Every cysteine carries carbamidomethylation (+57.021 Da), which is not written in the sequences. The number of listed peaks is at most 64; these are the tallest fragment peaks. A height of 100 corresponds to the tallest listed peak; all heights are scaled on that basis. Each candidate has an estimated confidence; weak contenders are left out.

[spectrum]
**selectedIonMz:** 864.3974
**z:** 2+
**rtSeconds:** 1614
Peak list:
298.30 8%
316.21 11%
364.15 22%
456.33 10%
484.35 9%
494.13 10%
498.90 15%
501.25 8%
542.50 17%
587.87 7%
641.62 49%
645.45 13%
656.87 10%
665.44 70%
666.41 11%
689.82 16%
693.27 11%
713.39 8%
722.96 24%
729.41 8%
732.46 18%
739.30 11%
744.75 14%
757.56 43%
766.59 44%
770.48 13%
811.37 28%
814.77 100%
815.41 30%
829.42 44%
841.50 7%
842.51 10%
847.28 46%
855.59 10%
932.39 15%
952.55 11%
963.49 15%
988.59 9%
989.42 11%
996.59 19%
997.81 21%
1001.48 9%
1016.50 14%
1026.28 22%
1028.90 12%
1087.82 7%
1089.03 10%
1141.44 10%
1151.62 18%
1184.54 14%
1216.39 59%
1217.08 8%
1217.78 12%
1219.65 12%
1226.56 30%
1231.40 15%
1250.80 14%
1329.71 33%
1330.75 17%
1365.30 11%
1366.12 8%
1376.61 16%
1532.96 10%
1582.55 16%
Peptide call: VPSDIGYHFAYNCGK (confidence 99%)
Elemental formula: C78H110N20O23S
Mass error: +1.7 ppm
Intensity explained: 47%
Measured neutral mass: 1726.780 Da
Order not fixed by the main ion series: G6-Y7, H8-F9, C13-K15
Explained peaks: [(364.15, "y3 +CGK"), (641.62, "y5 +YN"), (996.59, "y8 +HFA"), (498.90, "y8++"), (1216.39, "y10 +GY"), (1329.71, "y11 +I"), (665.44, "y11++"), (722.96, "y12++ +D"), (766.59, "y13++ +S"), (814.77, "y14++ +P"), (732.46, "b7"), (1016.50, "b9 +HF"), (1087.82, "b10 +A"), (1250.80, "b11 +Y"), (842.51, "y7-NH3"), (757.56, "y13-H2O++"), (484.35, "a5"), (988.59, "a9"), (855.59, "parent-H2O++"), (1330.75, "y11 M+1")]

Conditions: Sample organism: Eubacterium limosum. The sample: strain: ATCC 8486; genome: CP019962.1; material: cells; treatment: gamma-butyrobetaine as growth substrate; dose: 50 mM; medium: defined anaerobic low salt medium. Digestion was done with trypsin. Note that the instrument was Orbitrap Fusion. The fragment scans are low resolution (about ±0.5 m/z).